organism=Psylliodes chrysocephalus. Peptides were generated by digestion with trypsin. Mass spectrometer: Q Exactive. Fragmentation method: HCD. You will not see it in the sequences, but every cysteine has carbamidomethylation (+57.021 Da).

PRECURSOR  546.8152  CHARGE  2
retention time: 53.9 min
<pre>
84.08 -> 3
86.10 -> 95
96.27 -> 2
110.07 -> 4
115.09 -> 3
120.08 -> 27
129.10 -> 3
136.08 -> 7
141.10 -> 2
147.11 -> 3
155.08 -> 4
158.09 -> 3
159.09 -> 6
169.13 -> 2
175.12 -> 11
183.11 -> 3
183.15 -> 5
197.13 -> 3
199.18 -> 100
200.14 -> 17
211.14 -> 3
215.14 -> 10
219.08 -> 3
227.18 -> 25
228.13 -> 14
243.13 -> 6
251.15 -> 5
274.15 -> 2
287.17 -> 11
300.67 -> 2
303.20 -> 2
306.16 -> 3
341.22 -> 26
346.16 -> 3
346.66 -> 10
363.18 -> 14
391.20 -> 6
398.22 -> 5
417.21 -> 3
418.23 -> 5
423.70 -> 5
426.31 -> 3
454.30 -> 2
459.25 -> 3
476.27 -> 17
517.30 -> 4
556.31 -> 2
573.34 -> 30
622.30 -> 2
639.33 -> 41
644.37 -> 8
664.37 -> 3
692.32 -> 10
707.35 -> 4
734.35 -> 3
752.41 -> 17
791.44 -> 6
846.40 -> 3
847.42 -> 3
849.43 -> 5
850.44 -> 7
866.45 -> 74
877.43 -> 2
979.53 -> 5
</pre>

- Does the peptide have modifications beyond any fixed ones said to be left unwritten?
  No, none to report.

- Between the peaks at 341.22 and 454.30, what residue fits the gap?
  With a residue mass of 113.08, leucine or isoleucine (L/I) matches the gap of 113.08.

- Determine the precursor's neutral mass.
  Result 1091.616 Da; calc: (m/z − 1.00728) × 2.

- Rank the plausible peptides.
  LINIYLGMR
Conf.: secure

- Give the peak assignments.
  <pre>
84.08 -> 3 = ?
86.10 -> 95 = Imm-L/I
96.27 -> 2 = ?
110.07 -> 4 = ?
115.09 -> 3 = ?
120.08 -> 27 = ?
129.10 -> 3 = ?
136.08 -> 7 = Imm-Y
141.10 -> 2 = ?
147.11 -> 3 = ?
155.08 -> 4 = ?
158.09 -> 3 = y1-NH3
159.09 -> 6 = ?
169.13 -> 2 = ?
175.12 -> 11 = y1
183.11 -> 3 = ?
183.15 -> 5 = ?
197.13 -> 3 = ?
199.18 -> 100 = a2
200.14 -> 17 = int IN-CO
211.14 -> 3 = ?
215.14 -> 10 = ?
219.08 -> 3 = ?
227.18 -> 25 = b2
228.13 -> 14 = int IN
243.13 -> 6 = ?
251.15 -> 5 = ?
274.15 -> 2 = ?
287.17 -> 11 = ?
300.67 -> 2 = ?
303.20 -> 2 = ?
306.16 -> 3 = y2
341.22 -> 26 = b3
346.16 -> 3 = ?
346.66 -> 10 = ?
363.18 -> 14 = y3
391.20 -> 6 = int NIY
398.22 -> 5 = ?
417.21 -> 3 = ?
418.23 -> 5 = ?
423.70 -> 5 = ?
426.31 -> 3 = a4
454.30 -> 2 = b4
459.25 -> 3 = ?
476.27 -> 17 = y4
517.30 -> 4 = ?
556.31 -> 2 = ?
573.34 -> 30 = ?
622.30 -> 2 = y5-NH3
639.33 -> 41 = y5
644.37 -> 8 = ?
664.37 -> 3 = ?
692.32 -> 10 = ?
707.35 -> 4 = ?
734.35 -> 3 = ?
752.41 -> 17 = y6
791.44 -> 6 = ?
846.40 -> 3 = ?
847.42 -> 3 = ?
849.43 -> 5 = y7-NH3
850.44 -> 7 = ?
866.45 -> 74 = y7
877.43 -> 2 = ?
979.53 -> 5 = y8
</pre>

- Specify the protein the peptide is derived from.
  Tyrosinase copper-binding domain-containing protein (PSYICH_LOCUS2862, A0A9P0CNQ5), residues 96 to 104 (other genes whose proteins hold it: 1).

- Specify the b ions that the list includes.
  b2, b3 and b4.

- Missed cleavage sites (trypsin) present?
  No, none.

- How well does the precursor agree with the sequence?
  Calc. m/z 546.8153, error -0.3 ppm.